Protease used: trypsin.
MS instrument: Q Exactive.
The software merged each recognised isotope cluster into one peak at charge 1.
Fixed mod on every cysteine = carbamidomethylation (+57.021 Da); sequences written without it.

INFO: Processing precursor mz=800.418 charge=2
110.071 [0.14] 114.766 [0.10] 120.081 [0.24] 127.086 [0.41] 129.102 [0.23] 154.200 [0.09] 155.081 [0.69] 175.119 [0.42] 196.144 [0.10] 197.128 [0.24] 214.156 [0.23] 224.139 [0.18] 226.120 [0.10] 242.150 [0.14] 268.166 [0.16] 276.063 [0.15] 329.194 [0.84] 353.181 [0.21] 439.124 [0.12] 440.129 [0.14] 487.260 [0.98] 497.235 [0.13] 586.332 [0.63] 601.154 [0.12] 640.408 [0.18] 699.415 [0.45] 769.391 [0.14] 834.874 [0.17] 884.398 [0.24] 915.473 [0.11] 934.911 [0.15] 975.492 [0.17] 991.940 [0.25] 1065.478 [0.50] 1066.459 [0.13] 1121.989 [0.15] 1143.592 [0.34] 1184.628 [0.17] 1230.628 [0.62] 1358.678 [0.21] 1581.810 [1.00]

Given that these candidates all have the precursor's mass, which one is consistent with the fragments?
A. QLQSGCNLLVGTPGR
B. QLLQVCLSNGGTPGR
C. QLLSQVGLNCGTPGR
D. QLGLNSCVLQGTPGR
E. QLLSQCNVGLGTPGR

A
Counting the matched b and y ions gives 9 for A, 5 for B, 5 for C, 5 for D and 5 for E.

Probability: 0.99
Fragment matches:
| m/z | ion |
|---|---|
| 127.086 | internal PG-CO |
| 155.081 | internal PG |
| 175.119 | y1+ |
| 214.156 | a2+ |
| 224.139 | b2-H2O+ |
| 242.150 | b2+ |
| 329.194 | y3+ |
| 353.181 | b3-NH3+ |
| 487.260 | y5+ |
| 497.235 | b5-NH3+ |
| 586.332 | y6+ |
| 699.415 | y7+ |
| 884.398 | b8-NH3+ |
| 1143.592 | y11+ |
| 1230.628 | y12+ |
| 1358.678 | y13+ |